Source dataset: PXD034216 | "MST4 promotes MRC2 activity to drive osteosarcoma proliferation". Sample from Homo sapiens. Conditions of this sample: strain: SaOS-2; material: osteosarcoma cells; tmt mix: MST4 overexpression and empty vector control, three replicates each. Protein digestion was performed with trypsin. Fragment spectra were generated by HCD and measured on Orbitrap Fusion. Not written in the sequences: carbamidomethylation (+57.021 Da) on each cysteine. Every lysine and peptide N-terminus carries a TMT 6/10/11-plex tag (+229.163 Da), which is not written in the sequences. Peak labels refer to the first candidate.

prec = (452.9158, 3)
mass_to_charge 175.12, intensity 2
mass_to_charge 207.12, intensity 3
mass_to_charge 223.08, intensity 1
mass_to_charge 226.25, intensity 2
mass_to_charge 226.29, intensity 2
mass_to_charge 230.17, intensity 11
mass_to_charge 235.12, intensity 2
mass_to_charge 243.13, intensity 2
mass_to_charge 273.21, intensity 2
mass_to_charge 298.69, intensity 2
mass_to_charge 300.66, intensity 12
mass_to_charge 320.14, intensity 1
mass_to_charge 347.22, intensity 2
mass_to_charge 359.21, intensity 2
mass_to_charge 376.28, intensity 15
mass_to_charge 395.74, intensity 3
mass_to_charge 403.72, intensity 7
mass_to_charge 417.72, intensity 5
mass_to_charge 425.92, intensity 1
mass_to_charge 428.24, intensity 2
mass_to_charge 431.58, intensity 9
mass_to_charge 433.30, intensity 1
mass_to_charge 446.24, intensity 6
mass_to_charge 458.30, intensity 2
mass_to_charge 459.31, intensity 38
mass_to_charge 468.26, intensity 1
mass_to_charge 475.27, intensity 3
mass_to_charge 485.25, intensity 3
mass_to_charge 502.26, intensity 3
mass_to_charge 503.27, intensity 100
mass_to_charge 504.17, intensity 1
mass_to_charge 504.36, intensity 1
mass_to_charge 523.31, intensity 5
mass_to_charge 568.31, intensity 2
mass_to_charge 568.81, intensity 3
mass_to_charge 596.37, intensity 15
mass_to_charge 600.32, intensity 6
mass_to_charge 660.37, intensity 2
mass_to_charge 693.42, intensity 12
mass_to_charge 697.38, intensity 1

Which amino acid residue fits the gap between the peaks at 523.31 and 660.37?
It works out to 137.06, which fits histidine (H) (residue mass 137.06).

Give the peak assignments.
y1 +K (376.28), y2 +M(+15.99) (523.31), y3 +H (660.37), b1 +E (359.21), b2 +S (446.24), b3 +G (503.27), b4 +P (600.32), b5 +P (697.38), b6++ +H (417.72), y2-CH4SO (459.31), y3-CH4SO (596.37), y4-CH4SO (693.42), b2-H2O (428.24), b3-H2O (485.25), a3 (475.27), parent-CH4SO+++ (431.58), int. PH-CO (207.12), int. PH (235.12), intact tag (230.17)

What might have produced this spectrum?
ESGPPHM(+15.99)K, 0.99